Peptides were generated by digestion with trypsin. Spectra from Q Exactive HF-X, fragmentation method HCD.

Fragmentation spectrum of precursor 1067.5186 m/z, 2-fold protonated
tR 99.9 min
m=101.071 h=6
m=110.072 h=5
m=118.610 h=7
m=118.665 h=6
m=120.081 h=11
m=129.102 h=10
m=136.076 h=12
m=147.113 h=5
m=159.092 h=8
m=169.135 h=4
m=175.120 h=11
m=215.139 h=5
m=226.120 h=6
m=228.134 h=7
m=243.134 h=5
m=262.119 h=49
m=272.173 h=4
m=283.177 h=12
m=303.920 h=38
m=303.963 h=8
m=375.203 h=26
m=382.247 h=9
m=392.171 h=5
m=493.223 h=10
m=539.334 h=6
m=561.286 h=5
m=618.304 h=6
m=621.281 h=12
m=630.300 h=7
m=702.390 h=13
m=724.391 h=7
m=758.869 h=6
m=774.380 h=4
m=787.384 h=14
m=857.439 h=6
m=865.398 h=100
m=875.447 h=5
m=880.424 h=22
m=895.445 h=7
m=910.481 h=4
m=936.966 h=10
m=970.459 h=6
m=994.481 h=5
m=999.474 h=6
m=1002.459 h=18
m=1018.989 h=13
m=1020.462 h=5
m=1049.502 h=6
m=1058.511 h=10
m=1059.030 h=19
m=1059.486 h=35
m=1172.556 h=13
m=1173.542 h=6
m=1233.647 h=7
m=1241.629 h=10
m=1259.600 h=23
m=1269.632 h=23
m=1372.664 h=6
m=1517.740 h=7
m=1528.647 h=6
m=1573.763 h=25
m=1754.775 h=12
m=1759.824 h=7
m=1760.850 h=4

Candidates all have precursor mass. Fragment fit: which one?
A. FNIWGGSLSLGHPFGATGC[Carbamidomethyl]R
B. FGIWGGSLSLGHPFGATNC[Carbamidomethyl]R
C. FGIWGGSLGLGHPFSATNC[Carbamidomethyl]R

A, i.e. FNIWGGSLSLGHPFGATGC[Carbamidomethyl]R. Matched b and y ions stand at 23 for A, 8 for B and 10 for C.

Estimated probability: 99%
Marked peaks: 110.072 H immonium, 120.081 F immonium, 159.092 W immonium, 175.120 y1+, 228.134 int(NI), 262.119 b2+, 375.203 b3+, 392.171 y3+, 493.223 y4+, 561.286 b4+, 618.304 b5+, 621.281 y6+, 630.300 y12++, 758.869 y15++, 787.384 y16++, 857.439 b8-H2O+, 865.398 y8+, 875.447 b8+, 880.424 y17++, 936.966 y18++, 1002.459 y9+, 1058.511 p-H2O++, 1059.486 y10+, 1172.556 y11+, 1259.600 y12+, 1269.632 b12+, 1372.664 y13+, 1573.763 y16+, 1759.824 y17+